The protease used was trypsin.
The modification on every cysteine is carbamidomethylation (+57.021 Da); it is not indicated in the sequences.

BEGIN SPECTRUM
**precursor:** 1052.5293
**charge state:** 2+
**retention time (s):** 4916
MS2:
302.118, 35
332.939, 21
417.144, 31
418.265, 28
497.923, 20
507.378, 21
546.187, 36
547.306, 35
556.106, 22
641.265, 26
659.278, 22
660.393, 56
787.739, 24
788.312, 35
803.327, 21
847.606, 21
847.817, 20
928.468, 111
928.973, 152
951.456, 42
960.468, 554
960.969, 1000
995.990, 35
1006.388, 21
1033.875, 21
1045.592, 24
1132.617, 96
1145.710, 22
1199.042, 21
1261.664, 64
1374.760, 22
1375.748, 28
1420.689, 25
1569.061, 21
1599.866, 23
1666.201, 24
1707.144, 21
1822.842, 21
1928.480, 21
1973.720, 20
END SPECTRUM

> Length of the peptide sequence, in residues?
20 residues in total.

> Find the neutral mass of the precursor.
The neutral mass is 2103.044 Da, from (m/z − 1.00728) × 2.

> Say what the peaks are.
* 418.265 = y4
* 547.306 = y5 +E
* 660.393 = y6 +L
* 1045.592 = y10
* 1132.617 = y11 +S
* 1261.664 = y12 +E
* 1374.760 = y13 +L
* 1822.842 = y17
* 960.468 = y18++ +P
* 995.990 = y19++ +A
* 928.468 = y18-CH4SO++
* 951.456 = y18-H2O++
* 302.118 = internal-PGM[+15.9949]
* 417.144 = internal-PGM[+15.9949]D
* 546.187 = internal-PGM[+15.9949]DE
* 928.973 = y18-CH4SO++ M+1
* 960.969 = y18++ M+1

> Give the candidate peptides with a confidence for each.
LAPGM[+15.9949]DELESSAQVLETGIK [near certain, 98%]

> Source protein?
ATP synthase subunit beta (atpD, Q3ZZT7), residues 113 to 132.

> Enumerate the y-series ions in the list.
y4, y5, y6, y10, y11, y12, y13, y17, y18 and y19.

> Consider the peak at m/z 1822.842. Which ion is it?
The ion y17 accounts for m/z 1822.842: the last 17 residues (GMDELESSAQVLETGIK), charge 1+.